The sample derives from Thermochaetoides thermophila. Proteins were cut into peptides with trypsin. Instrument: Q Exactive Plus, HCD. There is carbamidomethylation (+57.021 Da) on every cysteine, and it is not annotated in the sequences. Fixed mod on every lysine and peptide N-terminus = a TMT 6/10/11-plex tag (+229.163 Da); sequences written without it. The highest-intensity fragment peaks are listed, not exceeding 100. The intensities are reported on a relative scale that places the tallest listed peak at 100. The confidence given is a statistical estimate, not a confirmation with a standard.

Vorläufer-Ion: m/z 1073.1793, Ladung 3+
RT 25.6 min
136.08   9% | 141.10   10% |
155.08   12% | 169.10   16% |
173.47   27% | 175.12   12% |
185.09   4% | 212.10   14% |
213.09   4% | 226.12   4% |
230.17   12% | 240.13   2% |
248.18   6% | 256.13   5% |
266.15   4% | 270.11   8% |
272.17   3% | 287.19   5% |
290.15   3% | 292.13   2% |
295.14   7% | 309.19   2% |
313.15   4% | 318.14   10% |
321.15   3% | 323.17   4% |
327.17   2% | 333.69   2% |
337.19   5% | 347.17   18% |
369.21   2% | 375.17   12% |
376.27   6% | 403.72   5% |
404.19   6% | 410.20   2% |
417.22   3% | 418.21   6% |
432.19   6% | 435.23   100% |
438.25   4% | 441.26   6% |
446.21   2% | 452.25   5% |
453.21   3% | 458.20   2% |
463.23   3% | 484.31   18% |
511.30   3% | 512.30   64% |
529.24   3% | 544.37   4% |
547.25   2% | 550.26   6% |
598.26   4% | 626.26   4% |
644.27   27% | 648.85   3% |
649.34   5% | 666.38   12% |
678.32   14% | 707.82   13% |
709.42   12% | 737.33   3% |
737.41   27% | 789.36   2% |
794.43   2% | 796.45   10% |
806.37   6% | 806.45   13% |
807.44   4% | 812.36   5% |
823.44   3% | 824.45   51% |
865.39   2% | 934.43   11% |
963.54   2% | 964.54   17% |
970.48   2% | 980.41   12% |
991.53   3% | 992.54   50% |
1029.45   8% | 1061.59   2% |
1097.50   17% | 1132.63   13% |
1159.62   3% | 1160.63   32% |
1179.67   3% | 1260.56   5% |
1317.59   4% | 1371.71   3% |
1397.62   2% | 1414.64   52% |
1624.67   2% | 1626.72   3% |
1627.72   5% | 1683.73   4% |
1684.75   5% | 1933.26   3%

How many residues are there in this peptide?
Residue count: 31.

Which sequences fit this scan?
GPGAPGASPAPAPGGYGPDPGYYQQGADPYR [firm]

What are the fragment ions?
175.12 [y1 +R], 435.23 [y3 +PY], 550.26 [y4 +D], 678.32 [y6 +GA], 806.37 [y7 +Q], 934.43 [y8 +Q], 1097.50 [y9 +Y], 1260.56 [y10 +Y], 1317.59 [y11 +G], 1414.64 [y12 +P], 707.82 [y12 2+], 1626.72 [y14 +PD], 1683.73 [y15 +G], 1029.45 [y19 2+], 287.19 [b1 +G], 441.26 [b3 +PG], 512.30 [b4 +A], 666.38 [b6 +PG], 737.41 [b7 +A], 824.45 [b8 +S], 992.54 [b10 +PA], 1160.63 [b12 +PA], 1371.71 [b15 +PGG], 321.15 [y2-NH3], 417.22 [y3-H2O], 418.21 [y3-NH3], 789.36 [y7-NH3], 1397.62 [y12-NH3], 484.31 [a4], 709.42 [a7], 796.45 [a8], 964.54 [a10], 1132.63 [a12], 141.10 [int AP-CO], 155.08 [int PG], 169.10 [int AP], 185.09 [int SP], 212.10 [int PGG], 213.09 [int PD], 226.12 [int PGA], 240.13 [int APA], 256.13 [int ASP], 266.15 [int PAP], 270.11 [int GPD], 292.13 [int YQ], 313.15 [int PGAS], 318.14 [int YGP], 323.17 [int PGAP], 327.17 [int ASPA], 337.19 [int PAPA], 375.17 [int PGGY], 410.20 [int PGASP], 432.19 [int PGGYG], 529.24 [int PGGYGP], 136.08 [imm(Y)], 230.17 [tag ion], 1627.72 [y14 13C], 1684.75 [y15 13C]

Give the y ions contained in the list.
y1, y3, y4, y6, y7, y8, y9, y10, y11, y12, y14, y15 and y19.

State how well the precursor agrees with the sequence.
The computed m/z is 1073.1774; the error is therefore +1.8 ppm.

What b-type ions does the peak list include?
b1, b3, b4, b6, b7, b8, b10, b12 and b15.